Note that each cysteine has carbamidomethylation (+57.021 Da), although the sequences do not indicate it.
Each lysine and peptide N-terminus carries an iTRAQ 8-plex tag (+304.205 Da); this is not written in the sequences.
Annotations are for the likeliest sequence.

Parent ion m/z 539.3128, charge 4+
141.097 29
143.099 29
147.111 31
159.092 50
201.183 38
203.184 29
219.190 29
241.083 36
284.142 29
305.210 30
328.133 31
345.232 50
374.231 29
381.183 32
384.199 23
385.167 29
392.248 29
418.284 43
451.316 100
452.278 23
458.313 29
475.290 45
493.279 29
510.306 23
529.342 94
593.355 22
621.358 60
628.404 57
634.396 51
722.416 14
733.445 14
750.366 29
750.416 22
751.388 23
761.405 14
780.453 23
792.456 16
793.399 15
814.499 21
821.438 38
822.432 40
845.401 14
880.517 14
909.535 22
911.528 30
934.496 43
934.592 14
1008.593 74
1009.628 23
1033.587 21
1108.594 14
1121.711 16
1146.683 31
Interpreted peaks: y5 = 529.342; y9 = 1008.593; b3 = 621.358; y6 = 628.404; Imm-W = 159.092; y3 = 345.232; b2-H2O = 475.290; b5 = 821.438; b8 = 1146.683; y8 = 911.528; y4 = 458.313; b1 = 392.248; a3 = 593.355; y7 = 814.499; b7 = 1033.587; y10 = 1121.711
Peptide matches:
- STQEAIVLPPWVALAVR 0.99
Modifications: only the fixed ones
Formula: C93[13C]7H164N25[15N]O26
Matched intensity: 39%
Cleavages seen: 11 of 16
Observed mass: 2153.222 Da

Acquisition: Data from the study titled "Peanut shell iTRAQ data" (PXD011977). Sample: Arachis hypogaea. Sample conditions: run type: fraction series; material: shell; extract: high-pH reversed-phase peptide fraction; itraq channels: mixed treatment conditions. Digestion enzyme: trypsin. Acquisition was done on TripleTOF 5600.